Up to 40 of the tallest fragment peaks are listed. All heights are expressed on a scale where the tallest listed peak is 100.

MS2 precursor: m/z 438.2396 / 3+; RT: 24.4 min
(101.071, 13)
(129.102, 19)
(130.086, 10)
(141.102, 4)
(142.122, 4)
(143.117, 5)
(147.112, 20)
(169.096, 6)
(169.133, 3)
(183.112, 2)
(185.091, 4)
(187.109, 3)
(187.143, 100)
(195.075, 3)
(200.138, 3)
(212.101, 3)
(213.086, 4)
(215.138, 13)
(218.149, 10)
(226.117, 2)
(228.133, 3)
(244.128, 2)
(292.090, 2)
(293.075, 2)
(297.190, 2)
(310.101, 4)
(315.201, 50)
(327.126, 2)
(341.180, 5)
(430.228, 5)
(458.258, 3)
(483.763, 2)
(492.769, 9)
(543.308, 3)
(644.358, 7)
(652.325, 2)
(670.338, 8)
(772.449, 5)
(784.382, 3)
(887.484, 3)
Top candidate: TLNPDKTIDPAK, very high, 99%
Theoretical neutral mass: 1311.7034 Da; Error: -4.9 ppm; From protein: Putative ferredoxin-like protein YfhL (yfhL, A0A0K2GJ12); Protein's organism: Nitrospira moscoviensis; Precursor neutral mass: 1311.697 Da; Residues the ladder does not order: T1-L2
Fragment annotation:
* 129.102 = y1-H2O
* 130.086 = y1-NH3
* 141.102 = internal PA-CO
* 147.112 = y1
* 169.096 = internal PA
* 185.091 = internal PD-CO
* 187.143 = a2
* 200.138 = y2-H2O
* 212.101 = internal NP
* 213.086 = internal PD
* 215.138 = b2
* 218.149 = y2
* 228.133 = internal LN
* 244.128 = internal DK
* 297.190 = y3-H2O
* 315.201 = y3
* 327.126 = internal NPD
* 341.180 = internal PDK
* 430.228 = y4
* 458.258 = internal DKTI
* 483.763 = y9-H2O++
* 492.769 = y9++
* 543.308 = y5
* 644.358 = y6
* 652.325 = b6-NH3
* 670.338 = internal PDKTID
* 772.449 = y7
* 887.484 = y8

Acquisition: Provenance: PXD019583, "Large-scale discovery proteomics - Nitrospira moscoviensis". Taxon: Nitrospira moscoviensis. Sample details: run type: fraction series; strain: M-1; genome: NZ_CP011801.1; material: cells; medium: NOB mineral salts medium with nitrite; setting: membrane bioreactor, steady state; extract: soluble protein fraction, high pH reversed-phase fractionated; fraction: high pH fraction 2. Digested with trypsin. Analysis was carried out on Q Exactive.